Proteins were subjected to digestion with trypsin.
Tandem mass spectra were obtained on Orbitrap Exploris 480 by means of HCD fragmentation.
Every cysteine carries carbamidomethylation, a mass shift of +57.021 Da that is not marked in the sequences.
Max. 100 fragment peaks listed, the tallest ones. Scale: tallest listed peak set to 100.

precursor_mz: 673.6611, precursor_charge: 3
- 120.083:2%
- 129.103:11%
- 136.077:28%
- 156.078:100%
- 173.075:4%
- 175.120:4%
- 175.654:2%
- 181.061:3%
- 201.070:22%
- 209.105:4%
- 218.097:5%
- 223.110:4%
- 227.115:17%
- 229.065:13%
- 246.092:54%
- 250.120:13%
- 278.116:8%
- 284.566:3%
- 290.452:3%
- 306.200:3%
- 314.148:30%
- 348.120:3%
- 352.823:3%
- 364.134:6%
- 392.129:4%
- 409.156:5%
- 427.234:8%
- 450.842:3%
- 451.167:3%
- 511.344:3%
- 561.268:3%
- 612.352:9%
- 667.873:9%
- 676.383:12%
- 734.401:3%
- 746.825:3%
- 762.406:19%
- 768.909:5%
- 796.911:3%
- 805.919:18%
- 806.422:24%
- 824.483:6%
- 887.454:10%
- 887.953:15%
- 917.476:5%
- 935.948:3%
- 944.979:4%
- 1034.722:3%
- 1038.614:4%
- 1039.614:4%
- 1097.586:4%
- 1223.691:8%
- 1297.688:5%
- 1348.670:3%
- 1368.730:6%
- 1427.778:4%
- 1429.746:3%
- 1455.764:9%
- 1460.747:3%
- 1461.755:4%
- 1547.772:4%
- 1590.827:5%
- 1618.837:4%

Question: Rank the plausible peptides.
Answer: MNYSGDQGQTIRQLISAH
Chance of being right: 0.99

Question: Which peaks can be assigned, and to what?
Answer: 136.08 immonium Y; 156.08 y1; 209.11 y2-H2O; 218.10 a2; 227.12 y2; 229.07 b2-NH3; 246.09 b2; 250.12 internal-NY-CO; 278.12 internal-NY; 314.15 y3; 392.13 b3-NH3; 409.16 b3; 427.23 y4; 612.35 y11²⁺; 667.87 y12-NH3²⁺; 676.38 y12²⁺; 762.41 y14²⁺; 796.91 y15-H2O²⁺; 805.92 y15²⁺; 806.42 y15²⁺ isotope; 824.48 y7; 887.45 y16²⁺; 887.95 y16²⁺ isotope; 1038.61 y9; 1039.61 y9 isotope; 1223.69 y11

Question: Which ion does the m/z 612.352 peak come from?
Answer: The annotation at m/z 612.352 is y11²⁺, which stands for the last 11 residues (GQTIRQLISAH), charge 2+.

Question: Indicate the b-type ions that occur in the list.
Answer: b2 and b3.

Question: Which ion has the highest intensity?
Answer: m/z 156.078 is identified as y1, representing the last residue (H), charge 1+.

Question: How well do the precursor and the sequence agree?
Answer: With a calculated m/z of 673.6619, the error comes to -1.2 ppm.